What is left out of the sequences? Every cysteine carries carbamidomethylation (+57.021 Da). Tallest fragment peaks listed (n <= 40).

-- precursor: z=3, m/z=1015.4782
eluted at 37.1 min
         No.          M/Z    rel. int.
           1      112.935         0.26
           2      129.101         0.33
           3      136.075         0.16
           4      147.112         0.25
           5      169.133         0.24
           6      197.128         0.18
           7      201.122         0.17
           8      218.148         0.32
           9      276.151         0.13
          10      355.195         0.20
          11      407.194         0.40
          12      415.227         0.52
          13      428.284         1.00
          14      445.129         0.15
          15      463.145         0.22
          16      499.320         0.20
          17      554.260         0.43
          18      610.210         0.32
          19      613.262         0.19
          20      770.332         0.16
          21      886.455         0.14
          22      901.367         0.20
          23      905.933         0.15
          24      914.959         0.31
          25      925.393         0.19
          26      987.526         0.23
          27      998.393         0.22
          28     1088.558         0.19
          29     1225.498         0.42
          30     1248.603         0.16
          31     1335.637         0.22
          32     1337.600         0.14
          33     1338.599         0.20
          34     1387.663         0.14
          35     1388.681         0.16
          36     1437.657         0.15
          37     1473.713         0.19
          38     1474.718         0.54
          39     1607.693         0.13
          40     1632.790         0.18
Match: GANFDKYEGQDIVSNASCTTNCLAPLAK 0.90
Mods: only the fixed ones; Molecular formula: C128H202N36O46S2; Bonds covered: 12 of 27
Assignments:
mz,ion
147.112,y1 +K
218.148,y2 +A
428.284,y4 +PL
499.320,y5 +A
987.526,y9
1088.558,y10 +T
1248.603,y11 +C
1335.637,y12 +S
925.393,b8
1225.498,b11 +GQD
613.262,b11^2
1338.599,b12 +I
1437.657,b13 +V
129.101,y1-H2O
201.122,y2-NH3
1388.681,y13-H2O
554.260,int(FDKY)
136.075,immonium Y

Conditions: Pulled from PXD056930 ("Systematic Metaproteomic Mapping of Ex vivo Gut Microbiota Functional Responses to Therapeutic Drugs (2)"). The sample: organism: human gut metagenome; material: feces (ex vivo cultured gut microbiota). Digest: trypsin. Tandem mass spectra were obtained on Orbitrap Exploris 480 by means of HCD fragmentation.